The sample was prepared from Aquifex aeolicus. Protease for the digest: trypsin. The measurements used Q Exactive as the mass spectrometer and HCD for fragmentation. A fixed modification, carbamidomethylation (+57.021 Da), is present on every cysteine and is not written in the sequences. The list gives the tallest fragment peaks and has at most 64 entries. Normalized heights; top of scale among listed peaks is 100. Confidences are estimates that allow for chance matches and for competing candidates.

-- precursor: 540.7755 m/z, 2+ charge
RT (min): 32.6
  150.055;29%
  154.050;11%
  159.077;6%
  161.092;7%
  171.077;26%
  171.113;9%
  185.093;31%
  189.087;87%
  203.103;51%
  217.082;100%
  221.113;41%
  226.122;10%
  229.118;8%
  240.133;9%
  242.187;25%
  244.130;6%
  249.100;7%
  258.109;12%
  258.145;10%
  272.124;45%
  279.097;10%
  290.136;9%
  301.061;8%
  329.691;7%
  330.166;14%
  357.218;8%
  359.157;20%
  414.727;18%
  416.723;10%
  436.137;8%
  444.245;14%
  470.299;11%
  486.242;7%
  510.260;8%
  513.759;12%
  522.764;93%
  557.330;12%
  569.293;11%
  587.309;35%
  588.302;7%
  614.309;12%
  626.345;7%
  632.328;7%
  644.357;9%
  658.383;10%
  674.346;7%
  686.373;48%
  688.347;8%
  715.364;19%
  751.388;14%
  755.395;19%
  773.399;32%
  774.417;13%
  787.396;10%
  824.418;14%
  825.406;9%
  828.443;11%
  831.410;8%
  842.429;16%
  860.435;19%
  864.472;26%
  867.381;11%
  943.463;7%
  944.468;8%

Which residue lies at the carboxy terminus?
Residue: threonine (T).

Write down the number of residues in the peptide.
10 residues in total.

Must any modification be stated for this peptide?
No modification to report.

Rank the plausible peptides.
SELKEVSSTT
Estimated confidence: almost certain, 99%
Other possibilities: n/a

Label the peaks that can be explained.
189.087 is a2+, 203.103 is y2-H2O+, 217.082 is b2+, 221.113 is y2+, 229.118 is int EV, 240.133 is int KE-H2O, 242.187 is int LK, 258.145 is int KE, 290.136 is y3-H2O+, 330.166 is b3+, 444.245 is int KEVS, 470.299 is int LKEV, 569.293 is b5-H2O+, 587.309 is b5+, 686.373 is b6+, 751.388 is y7+, 755.395 is b7-H2O+, 773.399 is b7+, 842.429 is b8-H2O+, 860.435 is b8+, 864.472 is y8+, 943.463 is b9-H2O+, 944.468 is b9-NH3+

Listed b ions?
b2, b3, b5, b6, b7 and b8.

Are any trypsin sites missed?
The sequence shows 1: after K4.

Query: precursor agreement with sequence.
Theory gives m/z 540.7746; the error is then +1.7 ppm.

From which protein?
Ribonuclease PH (rph, O67069), residues 246 to 255.